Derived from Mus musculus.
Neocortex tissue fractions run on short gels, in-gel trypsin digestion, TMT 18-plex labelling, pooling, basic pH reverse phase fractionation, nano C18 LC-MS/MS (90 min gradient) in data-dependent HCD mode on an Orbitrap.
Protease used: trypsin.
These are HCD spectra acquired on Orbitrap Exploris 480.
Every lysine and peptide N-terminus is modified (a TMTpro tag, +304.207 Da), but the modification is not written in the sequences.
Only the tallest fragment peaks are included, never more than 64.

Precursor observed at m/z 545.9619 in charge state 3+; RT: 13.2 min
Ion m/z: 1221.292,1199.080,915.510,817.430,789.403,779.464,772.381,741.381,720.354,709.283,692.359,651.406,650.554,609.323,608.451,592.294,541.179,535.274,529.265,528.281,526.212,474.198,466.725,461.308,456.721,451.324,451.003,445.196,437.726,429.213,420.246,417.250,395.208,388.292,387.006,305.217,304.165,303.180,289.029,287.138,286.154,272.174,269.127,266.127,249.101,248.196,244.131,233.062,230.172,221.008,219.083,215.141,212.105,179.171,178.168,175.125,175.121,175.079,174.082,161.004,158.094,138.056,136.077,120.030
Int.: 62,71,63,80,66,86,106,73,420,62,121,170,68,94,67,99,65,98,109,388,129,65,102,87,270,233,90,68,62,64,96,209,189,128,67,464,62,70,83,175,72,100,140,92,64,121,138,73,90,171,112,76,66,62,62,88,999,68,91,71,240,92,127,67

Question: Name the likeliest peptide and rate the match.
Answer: DDGQHQAEK (prob. 0.99)

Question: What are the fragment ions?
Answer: y1 = 451.32; y3 = 651.41; y4 = 779.46; b1 = 420.25; b2 = 535.27; b3 = 592.29; b4 = 720.35; b5++ = 429.21; a4 = 692.36; intact tag = 305.22

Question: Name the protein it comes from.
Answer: Dedicator of cytokinesis protein 2 (Dock2, Q8C3J5), residues 873 to 881.

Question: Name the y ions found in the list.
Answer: y1, y3 and y4.